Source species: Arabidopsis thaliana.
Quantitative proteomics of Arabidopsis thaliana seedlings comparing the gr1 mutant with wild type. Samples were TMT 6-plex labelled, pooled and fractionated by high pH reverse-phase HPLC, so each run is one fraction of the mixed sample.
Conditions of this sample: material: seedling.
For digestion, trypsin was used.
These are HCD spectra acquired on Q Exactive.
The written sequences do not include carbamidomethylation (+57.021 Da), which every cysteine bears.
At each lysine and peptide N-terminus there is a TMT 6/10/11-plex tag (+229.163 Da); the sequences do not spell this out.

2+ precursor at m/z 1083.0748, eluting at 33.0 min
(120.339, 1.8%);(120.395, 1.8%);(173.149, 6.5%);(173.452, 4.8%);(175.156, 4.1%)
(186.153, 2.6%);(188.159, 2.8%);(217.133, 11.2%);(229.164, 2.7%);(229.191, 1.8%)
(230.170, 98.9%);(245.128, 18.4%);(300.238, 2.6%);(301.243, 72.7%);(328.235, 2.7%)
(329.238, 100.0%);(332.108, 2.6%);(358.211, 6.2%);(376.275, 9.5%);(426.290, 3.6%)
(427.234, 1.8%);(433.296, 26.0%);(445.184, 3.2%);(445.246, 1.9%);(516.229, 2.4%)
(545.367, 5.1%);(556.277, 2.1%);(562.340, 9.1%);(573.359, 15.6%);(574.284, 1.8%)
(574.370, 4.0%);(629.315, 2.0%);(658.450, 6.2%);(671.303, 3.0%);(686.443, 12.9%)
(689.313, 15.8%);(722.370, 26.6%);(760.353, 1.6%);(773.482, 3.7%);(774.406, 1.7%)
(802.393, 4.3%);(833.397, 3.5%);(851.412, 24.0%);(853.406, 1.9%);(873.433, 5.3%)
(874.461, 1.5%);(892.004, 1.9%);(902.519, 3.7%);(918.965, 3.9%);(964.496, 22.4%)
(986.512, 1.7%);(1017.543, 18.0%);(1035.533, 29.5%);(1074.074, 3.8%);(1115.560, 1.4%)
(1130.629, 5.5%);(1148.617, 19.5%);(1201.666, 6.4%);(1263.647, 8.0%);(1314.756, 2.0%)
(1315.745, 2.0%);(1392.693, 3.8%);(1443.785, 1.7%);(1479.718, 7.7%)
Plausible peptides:
#1 VPFISEDIALECEGK, 0.90
PTMs: only the fixed ones | Chemical formula: C91[13C]8H159N19[15N]2O30S | Theoretical neutral mass: 2164.1492 Da | Mass error: -6.5 ppm | Bond coverage: 14 of 14 | Protein: Photosystem I reaction center subunit N, chloroplastic (PSAN, P49107) | Residues: 144-158 | Observed mass: 2164.135 Da
Peak identities:
m/z 217.133: int(PF-CO)
m/z 230.170: whole tag
m/z 245.128: int(PF)
m/z 301.243: a1
m/z 329.238: b1
m/z 332.108: int(SED)
m/z 358.211: int(PFI)
m/z 376.275: y1
m/z 426.290: b2
m/z 433.296: y2
m/z 445.246: int(PFIS)
m/z 545.367: a3
m/z 562.340: y3
m/z 573.359: b3
m/z 574.284: int(PFISE)
m/z 658.450: a4
m/z 686.443: b4
m/z 689.313: int(PFISED)
m/z 722.370: y4
m/z 773.482: b5
m/z 833.397: y5-H2O
m/z 851.412: y5
m/z 902.519: b6
m/z 918.965: y14^2
m/z 964.496: y6
m/z 1017.543: b7
m/z 1035.533: y7
m/z 1074.074: precursor-H2O^2
m/z 1130.629: b8
m/z 1148.617: y8
m/z 1201.666: b9
m/z 1263.647: y9
m/z 1314.756: b10
m/z 1392.693: y10
m/z 1443.785: b11
m/z 1479.718: y11